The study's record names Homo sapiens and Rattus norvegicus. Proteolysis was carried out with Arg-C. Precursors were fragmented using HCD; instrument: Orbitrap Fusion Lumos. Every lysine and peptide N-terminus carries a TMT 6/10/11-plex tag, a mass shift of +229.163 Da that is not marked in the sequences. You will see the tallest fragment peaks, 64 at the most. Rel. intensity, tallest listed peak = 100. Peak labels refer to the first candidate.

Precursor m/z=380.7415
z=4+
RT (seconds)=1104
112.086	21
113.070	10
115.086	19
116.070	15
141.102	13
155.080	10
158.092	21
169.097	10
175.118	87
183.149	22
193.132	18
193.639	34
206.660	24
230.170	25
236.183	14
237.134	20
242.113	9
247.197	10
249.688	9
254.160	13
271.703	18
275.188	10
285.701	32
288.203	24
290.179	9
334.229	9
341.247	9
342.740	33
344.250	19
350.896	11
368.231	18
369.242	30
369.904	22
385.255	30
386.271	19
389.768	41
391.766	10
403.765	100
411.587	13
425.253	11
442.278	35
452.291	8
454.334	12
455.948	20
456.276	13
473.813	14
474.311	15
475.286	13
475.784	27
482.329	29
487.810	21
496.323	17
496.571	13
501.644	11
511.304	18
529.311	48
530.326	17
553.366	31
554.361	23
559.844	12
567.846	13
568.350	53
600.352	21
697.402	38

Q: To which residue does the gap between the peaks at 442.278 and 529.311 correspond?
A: Observed difference: 87.033. Matching residue: serine (S). Residue mass: 87.032.

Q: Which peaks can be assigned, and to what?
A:
ion	m/z
immonium R-NH3	112.086
AP-CO internal	141.102
GP internal	155.080
y1-NH3	158.092
AP internal	169.097
y1	175.118
y3^2	193.132
b1^2	193.639
tag ion	230.170
SGP internal	242.113
PR internal	254.160
b5^3	275.188
b3^2	285.701
y2	288.203
b4^2	334.229
y3-NH3	368.231
y3	385.255
b1	386.271
b5-NH3^2	403.765
b10^3	411.587
y4-NH3	425.253
y4	442.278
b6-NH3^2	452.291
y9^2	475.784
b2-NH3	482.329
b7-NH3^2	487.810
b7^2	496.323
y10^2	511.304
y5	529.311
b3-NH3	553.366
b9-NH3^2	559.844
y11^2	567.846
b9^2	568.350
y6	600.352
y7	697.402

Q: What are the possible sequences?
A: RIAPRPASGPIR - high, 99%